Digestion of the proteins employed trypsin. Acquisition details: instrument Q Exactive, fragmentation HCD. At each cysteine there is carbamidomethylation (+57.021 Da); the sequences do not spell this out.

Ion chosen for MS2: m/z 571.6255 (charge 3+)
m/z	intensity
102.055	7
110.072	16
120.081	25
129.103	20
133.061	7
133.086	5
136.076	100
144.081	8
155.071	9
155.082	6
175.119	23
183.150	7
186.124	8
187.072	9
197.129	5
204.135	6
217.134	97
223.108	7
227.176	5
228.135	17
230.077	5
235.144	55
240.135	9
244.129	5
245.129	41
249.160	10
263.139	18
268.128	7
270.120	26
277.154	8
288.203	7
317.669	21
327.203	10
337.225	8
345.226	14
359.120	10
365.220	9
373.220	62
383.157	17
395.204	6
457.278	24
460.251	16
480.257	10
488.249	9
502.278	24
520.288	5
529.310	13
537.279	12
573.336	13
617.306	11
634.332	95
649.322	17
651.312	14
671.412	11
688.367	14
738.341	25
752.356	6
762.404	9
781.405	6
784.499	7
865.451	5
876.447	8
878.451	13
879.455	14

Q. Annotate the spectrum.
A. y1+ = 175.119; y3+ = 373.220; y4+ = 488.249; y5+ = 651.312; y6+ = 738.341; b2+ = 244.129; b5+ = 649.322; b6+ = 762.404; b7+ = 876.447; int LNV = 327.203; immonium E = 102.055; immonium Y = 136.076

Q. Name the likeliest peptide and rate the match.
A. KDYELLNVSYDPTR
How sure: very high

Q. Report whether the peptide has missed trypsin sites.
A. The sequence shows 1: after K1.

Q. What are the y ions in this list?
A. y1, y3, y4, y5 and y6.